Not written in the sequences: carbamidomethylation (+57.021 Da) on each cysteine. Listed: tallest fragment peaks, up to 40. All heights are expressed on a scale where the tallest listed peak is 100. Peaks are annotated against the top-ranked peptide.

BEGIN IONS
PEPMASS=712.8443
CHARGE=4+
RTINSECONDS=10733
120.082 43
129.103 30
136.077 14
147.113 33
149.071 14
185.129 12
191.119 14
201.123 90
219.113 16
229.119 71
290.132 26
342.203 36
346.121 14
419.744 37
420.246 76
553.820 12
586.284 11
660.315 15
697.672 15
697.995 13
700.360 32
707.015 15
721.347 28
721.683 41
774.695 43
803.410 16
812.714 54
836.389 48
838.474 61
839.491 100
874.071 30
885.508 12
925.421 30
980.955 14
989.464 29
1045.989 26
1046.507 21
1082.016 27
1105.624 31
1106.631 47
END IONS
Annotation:
  129.103 y1-H2O
  147.113 y1
  185.129 internal LA
  201.123 a2
  229.119 b2
  342.203 b3
  346.121 internal ANC
  697.672 y18+++
  721.347 y19+++
  721.683 y19+++ isotope
  774.695 y20+++
  812.714 y21+++
  836.389 y22+++
  980.955 y17-NH3++
  989.464 y17++
Peptide matches:
* DLLANCAIQGDLESRDCSRMVPAEK | 90%
Elemental formula: C115H194N36O42S3; Organism: Homo sapiens; Stretches of unproven order: D1-L2, Q9-E24

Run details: The sample material stems from Homo sapiens. Sample conditions: material: colorectal tissue, microdissected cells (FFPE); clinical group: adenoma. The protease used was trypsin. Fragmentation: HCD.